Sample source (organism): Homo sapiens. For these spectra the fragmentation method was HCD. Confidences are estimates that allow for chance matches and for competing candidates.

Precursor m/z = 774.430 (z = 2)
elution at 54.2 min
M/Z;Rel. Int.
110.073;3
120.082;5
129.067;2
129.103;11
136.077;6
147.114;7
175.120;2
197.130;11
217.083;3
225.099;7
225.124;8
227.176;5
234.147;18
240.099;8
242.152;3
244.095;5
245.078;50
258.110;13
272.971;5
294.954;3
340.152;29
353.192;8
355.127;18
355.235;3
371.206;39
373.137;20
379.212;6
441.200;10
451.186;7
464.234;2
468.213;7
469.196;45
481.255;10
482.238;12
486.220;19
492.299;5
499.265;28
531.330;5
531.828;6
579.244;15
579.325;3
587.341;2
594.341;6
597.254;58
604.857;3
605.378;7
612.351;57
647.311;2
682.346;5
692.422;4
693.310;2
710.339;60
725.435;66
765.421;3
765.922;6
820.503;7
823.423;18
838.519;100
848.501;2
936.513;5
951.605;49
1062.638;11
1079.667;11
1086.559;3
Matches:
- [Gln->pyro-Glu]-QLDEQILLLQHSK, 0.99
Modified residues: cyclisation to pyroglutamate on the N-terminus; Formula: C69H114N18O22; Intensity explained: 93%; Backbone bonds with an ion: 11 of 12; Protein: PALM2-AKAP2 fusion protein (PALM2AKAP2, Q9Y2D5); Position in protein: 30-42; Observed mass: 1546.845 Da
Ion assignments: y(7)+ = 838.519, y(6)+ = 725.435, b(6)+ = 710.339, b(5)+ = 597.254, y(5)+ = 612.351, int DE = 245.078, y(8)+ = 951.605, b(4)+ = 469.196, y(3)+ = 371.206, b(3)+ = 340.152, y(4)+ = 499.265, int DEQ = 373.137, int LDEQ = 486.220, int DEQ-H2O = 355.127, y(2)+ = 234.147, b(7)+ = 823.423, b(5)-H2O+ = 579.244, int EQ = 258.110, y(4)-NH3+ = 482.238, y(9)+ = 1079.667, a(2)+ = 197.130, y(1)-H2O+ = 129.103, y(9)-NH3+ = 1062.638, a(4)+ = 441.200, y(4)-H2O+ = 481.255, b(2)+ = 225.124, y(3)-H2O+ = 353.192, int EQ-H2O = 240.099, y(1)+ = 147.114, b(4)-H2O+ = 451.186, y(7)-H2O+ = 820.503, int HS = 225.099, y(5)-H2O+ = 594.341, parent-NH3++ = 765.922, int LQH = 379.212, y(9)-NH3++ = 531.828, a(6)+ = 682.346, b(8)+ = 936.513, int IL = 227.176, int LLQH = 492.299, y(9)-H2O++ = 531.330, Imm-H = 110.073, y(10)++ = 604.857, int QI = 242.152, int DE-CO = 217.083, parent-H2O++ = 765.421, int QIL = 355.235, b(6)-NH3+ = 693.310